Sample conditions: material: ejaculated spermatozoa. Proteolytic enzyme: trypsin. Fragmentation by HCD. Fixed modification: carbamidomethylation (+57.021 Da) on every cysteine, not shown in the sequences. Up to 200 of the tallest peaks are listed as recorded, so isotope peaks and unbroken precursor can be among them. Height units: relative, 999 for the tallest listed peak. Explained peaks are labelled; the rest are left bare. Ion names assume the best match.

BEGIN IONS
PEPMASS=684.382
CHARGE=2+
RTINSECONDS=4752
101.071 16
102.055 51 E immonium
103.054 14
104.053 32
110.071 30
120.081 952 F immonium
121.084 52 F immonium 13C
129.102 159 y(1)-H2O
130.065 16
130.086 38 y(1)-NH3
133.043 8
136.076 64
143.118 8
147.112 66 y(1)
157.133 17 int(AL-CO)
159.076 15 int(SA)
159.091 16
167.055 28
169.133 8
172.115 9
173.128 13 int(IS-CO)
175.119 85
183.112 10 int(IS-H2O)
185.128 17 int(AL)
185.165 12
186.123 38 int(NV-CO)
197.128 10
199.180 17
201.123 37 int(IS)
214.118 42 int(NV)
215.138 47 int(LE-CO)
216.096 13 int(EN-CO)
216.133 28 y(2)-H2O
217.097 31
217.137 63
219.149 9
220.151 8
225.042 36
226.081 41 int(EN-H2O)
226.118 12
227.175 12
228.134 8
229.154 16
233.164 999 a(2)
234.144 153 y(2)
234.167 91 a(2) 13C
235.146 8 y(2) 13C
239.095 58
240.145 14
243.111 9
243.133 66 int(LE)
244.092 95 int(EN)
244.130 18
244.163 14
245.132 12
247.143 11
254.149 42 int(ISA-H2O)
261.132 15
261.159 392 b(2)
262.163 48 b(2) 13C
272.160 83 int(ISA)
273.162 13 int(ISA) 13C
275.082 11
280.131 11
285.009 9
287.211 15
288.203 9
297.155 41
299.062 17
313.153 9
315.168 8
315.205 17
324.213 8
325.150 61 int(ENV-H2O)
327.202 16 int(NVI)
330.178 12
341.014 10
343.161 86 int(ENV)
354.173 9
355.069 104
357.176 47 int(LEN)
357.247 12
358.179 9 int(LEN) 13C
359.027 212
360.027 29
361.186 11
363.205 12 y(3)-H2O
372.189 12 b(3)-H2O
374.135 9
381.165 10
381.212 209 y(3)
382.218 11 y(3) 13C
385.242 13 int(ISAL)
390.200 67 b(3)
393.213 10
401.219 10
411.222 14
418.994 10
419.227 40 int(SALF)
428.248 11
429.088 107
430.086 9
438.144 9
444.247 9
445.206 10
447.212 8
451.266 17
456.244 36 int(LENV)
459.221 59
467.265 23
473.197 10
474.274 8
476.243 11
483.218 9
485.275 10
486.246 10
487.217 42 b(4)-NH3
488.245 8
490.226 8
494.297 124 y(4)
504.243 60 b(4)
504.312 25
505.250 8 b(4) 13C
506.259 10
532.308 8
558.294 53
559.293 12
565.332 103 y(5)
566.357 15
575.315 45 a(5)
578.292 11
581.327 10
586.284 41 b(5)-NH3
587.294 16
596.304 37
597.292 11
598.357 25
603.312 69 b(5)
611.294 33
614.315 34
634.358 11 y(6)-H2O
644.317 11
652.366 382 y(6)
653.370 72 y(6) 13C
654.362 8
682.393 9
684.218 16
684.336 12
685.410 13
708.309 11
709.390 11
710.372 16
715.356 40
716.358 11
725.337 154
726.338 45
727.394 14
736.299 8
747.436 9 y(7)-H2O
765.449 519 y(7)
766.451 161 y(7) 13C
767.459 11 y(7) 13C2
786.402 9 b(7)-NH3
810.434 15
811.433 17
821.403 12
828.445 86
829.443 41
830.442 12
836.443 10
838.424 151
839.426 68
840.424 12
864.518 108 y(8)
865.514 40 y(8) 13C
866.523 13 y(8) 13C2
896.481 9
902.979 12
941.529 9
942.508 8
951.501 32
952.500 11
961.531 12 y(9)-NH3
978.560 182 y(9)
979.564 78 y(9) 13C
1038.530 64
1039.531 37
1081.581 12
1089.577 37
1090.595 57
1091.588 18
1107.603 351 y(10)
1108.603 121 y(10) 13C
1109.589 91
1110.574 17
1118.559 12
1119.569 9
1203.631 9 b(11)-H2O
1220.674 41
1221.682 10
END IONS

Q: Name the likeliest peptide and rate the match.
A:
- FLENVISALFSK 99%